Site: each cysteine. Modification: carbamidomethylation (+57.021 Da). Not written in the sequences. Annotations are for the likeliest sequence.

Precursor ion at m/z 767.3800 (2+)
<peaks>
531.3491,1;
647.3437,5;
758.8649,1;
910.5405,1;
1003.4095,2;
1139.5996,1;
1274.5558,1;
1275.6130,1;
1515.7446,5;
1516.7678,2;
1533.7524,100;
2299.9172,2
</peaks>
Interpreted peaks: 531.3491 y5 | 910.5405 y8 +HEI | 1139.5996 y10 +DN | 647.3437 y12 2+ +PG | 1003.4095 b9 | 1274.5558 b12 +LAS | 758.8649 p-NH3 2+ | 1533.7524 p
Assignment: [-17.0265]-QEPGDNHEILASLK - 90%
Mods: cyclisation to pyroglutamate on the N-terminus
Molecular formula: C66H104N18O24
Intensity explained: 92%
Cleavages seen: 5 of 13
Residues the ladder does not order: Q1-E2, P3-G4, D5-N6, H7-I9, L10-S12, L13-K14

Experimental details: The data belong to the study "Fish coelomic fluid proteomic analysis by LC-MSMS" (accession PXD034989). Experimental condition: organism: Oncorhynchus mykiss. Cleavage enzyme: trypsin. Data acquired on timsTOF Pro.